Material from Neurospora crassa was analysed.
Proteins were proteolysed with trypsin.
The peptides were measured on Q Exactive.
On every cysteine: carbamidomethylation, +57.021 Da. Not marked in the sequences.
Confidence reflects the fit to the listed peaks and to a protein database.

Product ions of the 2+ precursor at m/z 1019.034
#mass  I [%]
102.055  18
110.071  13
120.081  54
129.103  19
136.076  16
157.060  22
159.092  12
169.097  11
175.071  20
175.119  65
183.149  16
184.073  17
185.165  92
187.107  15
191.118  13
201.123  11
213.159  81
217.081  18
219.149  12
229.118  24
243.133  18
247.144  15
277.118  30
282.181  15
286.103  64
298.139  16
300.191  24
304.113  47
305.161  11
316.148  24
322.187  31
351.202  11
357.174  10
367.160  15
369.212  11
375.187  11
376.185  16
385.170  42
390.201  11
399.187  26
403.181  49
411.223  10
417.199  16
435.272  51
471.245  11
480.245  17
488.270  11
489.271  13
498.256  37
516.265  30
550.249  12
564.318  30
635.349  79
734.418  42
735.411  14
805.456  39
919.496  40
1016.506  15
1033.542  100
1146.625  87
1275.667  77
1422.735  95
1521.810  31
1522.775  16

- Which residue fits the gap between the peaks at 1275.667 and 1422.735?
  It works out to 147.068, which fits phenylalanine (F) (residue mass 147.068).

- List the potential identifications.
  LVSSEVFELNNAVAELFR - very high

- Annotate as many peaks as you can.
  175.119 (y1), 322.187 (y2), 435.272 (y3), 564.318 (y4), 635.349 (y5), 734.418 (y6), 805.456 (y7), 919.496 (y8), 1033.542 (y9), 1146.625 (y10), 1275.667 (y11), 1422.735 (y12), 1521.810 (y13), 213.159 (b2), 300.191 (b3), 516.265 (b5), 305.161 (y2-NH3), 1016.506 (y9-NH3), 282.181 (b3-H2O), 369.212 (b4-H2O), 498.256 (b5-H2O), 185.165 (a2), 488.270 (a5), 157.060 (internal-SS-H2O), 169.097 (internal-VS-H2O), 175.071 (internal-SS), 187.107 (internal-VS), 201.123 (internal-EV-CO), 217.081 (internal-SE), 219.149 (internal-VF-CO), 229.118 (internal-EV), 243.133 (internal-EL), 247.144 (internal-VF), 277.118 (internal-FE), 286.103 (internal-SSE-H2O), 298.139 (internal-SEV-H2O), 304.113 (internal-SSE), 316.148 (internal-SEV), 357.174 (internal-ELN), 376.185 (internal-EVF), 390.201 (internal-FEL), 403.181 (internal-VSSE), 489.271 (internal-VFEL), 102.055 (imm. E), 120.081 (imm. F)

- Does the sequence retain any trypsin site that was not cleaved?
  Zero missed sites.

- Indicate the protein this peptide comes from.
  Nuclear pore complex protein An-Nup82 (NCU00209, Q7RXL7), residues 678 to 695.

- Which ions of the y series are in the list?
  y1, y2, y3, y4, y5, y6, y7, y8, y9, y10, y11, y12 and y13.